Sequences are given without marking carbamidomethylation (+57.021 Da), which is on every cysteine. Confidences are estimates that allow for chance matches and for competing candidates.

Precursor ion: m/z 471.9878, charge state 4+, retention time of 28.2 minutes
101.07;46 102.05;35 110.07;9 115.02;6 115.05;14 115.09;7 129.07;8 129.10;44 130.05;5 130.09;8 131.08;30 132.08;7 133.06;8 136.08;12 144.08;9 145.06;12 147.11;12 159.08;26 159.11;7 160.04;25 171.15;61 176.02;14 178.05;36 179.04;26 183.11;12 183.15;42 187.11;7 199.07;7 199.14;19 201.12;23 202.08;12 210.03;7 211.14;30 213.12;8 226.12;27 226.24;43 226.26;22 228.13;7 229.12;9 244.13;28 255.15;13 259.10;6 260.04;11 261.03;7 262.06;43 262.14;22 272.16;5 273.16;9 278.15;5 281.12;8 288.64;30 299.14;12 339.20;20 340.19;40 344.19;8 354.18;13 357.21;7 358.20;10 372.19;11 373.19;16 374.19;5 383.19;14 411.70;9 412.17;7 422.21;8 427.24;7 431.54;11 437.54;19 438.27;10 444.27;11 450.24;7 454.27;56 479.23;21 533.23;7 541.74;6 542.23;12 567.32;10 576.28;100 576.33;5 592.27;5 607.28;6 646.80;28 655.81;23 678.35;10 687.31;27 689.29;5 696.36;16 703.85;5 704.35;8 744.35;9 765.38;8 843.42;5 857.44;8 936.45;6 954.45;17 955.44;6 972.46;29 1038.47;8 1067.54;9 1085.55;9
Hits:
1) EVKLEESGGGLVQ[Ammonia-loss]PGGSMK, probability 60%
Neutral mass: 1883.922 Da
Identified fragments: a1 (102.05); y1-H2O (129.10); y1-NH3 (130.09); y1 (147.11); a2 (201.12); int(SGG) (202.08); int(GGL) (228.13); b2 (229.12); int(SGGG) (259.10); y2 (278.15); y6++ (288.64); int(PGGS) (299.14); b3-H2O (339.20); b3-NH3 (340.19); b3 (357.21); y4 (422.21); y9++ (450.24); y5 (479.23); y6 (576.28); y7 (687.31)

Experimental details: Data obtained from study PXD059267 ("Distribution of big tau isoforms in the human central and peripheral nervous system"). The sample material stems from Homo sapiens. Digestion of the proteins employed trypsin. MS2 spectra: HCD, acquired on Orbitrap Exploris 480.